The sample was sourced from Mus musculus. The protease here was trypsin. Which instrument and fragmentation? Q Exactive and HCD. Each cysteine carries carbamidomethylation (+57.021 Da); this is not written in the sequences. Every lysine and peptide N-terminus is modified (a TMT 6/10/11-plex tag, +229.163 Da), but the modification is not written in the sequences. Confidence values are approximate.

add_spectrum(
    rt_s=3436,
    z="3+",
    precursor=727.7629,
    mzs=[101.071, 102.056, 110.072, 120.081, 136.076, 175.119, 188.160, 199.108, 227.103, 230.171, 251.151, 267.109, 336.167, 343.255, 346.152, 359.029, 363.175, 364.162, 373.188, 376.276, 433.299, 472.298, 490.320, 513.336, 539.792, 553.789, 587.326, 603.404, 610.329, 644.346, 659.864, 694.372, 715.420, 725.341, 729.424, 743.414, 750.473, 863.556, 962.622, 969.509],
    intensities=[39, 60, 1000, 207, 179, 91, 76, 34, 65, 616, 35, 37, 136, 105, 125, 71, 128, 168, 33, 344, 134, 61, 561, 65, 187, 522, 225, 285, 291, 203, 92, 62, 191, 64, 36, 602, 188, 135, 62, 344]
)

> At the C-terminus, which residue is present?
Lysine, i.e. K.

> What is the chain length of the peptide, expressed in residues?
It contains 16 residues.

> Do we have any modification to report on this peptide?
Yep: deamidation on Q7.

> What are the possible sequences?
IEDGVPQ[Deamidated]HLVLFLGGK
Assignment confidence: 95%

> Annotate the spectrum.
ion	m/z
y1	376.276
y2	433.299
y3	490.320
y4	603.404
y5	750.473
y6	863.556
y7	962.622
b1	343.255
b2	472.298
b3	587.326
b4	644.346
b5	743.414
b7	969.509
b8(2+)	553.789
b9(2+)	610.329
b10(2+)	659.864
a5	715.420
int(PQ[Deamidated]-CO)	199.108
int(PQ[Deamidated])	227.103
int(HL)	251.151
int(Q[Deamidated]H)	267.109
int(PQ[Deamidated]H)	364.162
E immonium	102.056
H immonium	110.072
F immonium	120.081
whole tag	230.171

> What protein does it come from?
Collagen alpha-3(VI) chain (Col6a3, E9PWQ3), residues 1533 to 1548.

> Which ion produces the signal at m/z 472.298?
The peak at m/z 472.298 is the ion b2, which here means the first 2 residues (IE), charge 1+.

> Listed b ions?
b1, b2, b3, b4, b5, b7, b8, b9 and b10.